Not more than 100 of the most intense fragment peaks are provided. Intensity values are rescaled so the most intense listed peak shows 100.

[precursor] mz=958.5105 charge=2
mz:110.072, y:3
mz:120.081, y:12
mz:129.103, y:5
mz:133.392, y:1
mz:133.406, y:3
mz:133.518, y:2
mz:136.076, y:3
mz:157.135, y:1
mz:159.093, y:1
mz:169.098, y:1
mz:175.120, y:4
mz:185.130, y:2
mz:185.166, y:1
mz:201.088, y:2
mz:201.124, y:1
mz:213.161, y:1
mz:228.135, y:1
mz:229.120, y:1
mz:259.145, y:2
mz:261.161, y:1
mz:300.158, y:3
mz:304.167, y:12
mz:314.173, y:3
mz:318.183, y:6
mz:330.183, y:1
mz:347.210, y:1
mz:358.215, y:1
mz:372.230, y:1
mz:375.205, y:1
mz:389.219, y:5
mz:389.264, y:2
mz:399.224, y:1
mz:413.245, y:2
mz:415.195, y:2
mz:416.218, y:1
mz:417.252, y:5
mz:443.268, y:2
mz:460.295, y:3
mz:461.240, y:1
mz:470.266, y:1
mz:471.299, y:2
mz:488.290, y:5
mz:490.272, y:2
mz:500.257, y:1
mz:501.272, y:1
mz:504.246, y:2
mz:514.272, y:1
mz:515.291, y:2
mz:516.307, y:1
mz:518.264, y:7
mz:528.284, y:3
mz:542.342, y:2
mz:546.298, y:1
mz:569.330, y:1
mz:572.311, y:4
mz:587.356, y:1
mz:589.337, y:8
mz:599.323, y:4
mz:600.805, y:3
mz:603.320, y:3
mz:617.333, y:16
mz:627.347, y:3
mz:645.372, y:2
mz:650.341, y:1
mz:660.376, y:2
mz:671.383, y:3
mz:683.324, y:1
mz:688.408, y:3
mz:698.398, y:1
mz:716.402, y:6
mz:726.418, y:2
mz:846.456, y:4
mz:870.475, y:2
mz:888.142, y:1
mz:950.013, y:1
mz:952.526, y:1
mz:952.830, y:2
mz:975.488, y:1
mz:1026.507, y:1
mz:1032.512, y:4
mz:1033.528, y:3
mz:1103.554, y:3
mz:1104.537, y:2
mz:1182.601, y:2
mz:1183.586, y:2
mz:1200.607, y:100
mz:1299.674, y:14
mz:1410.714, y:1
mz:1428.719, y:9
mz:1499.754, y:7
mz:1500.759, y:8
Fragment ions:
y1 +R	175.120
y5	589.337
y6 +A	660.376
y7 +W	846.456
y8 +E	975.488
y9 +G	1032.512
y10 +A	1103.554
y11 +P	1200.607
y11^2	600.805
y12 +V	1299.674
y12^2	650.341
y13 +E	1428.719
b3 +VGF	304.167
b4 +L	417.252
b5 +A	488.290
b6 +E	617.333
b7 +V	716.402
b15	1499.754
y4-NH3	501.272
y5-NH3	572.311
y11-H2O	1182.601
y11-NH3	1183.586
y13-H2O	1410.714
b6-H2O	599.323
b7-H2O	698.398
a2	129.103
a5	460.295
a7	688.408
internal LA-CO	157.135
internal PA	169.098
internal LA	185.130
internal AE	201.088
internal EV-CO	201.124
internal EV	229.120
internal FL	261.161
internal AEV	300.158
internal LAE	314.173
internal GFL	318.183
internal GFLA	389.219
internal LAEV	413.245
internal FLAE	461.240
Imm-F	120.081
Imm-W	159.093
b15 M+1	1500.759
ID: VGFLAEVPAGEWAATLER - high, 99%
PTMs: none; Monoisotopic mass: 1914.9840 Da; Precursor error: +11.7 ppm; Intensity explained: 76%; Cleavages seen: 13 of 17; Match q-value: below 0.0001; Protein: NAD kinase (nadK, Q72AV2); Position in protein: 89-106; Protein's organism: Nitratidesulfovibrio vulgaris; Observed mass: 1915.006 Da; Order not fixed by the main ion series: V1-F3, A14-T15, L16-E17

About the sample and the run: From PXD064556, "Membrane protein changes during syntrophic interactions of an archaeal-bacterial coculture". Species listed for the study: Nitratidesulfovibrio vulgaris str. Hildenborough and Methanococcus maripaludis S2. Experimental condition: material: whole cells; medium: CCMA medium, anaerobic, 37 °C; time: stationary phase. Proteolysis was carried out with trypsin. Spectra from Orbitrap Exploris 480, fragmentation method HCD.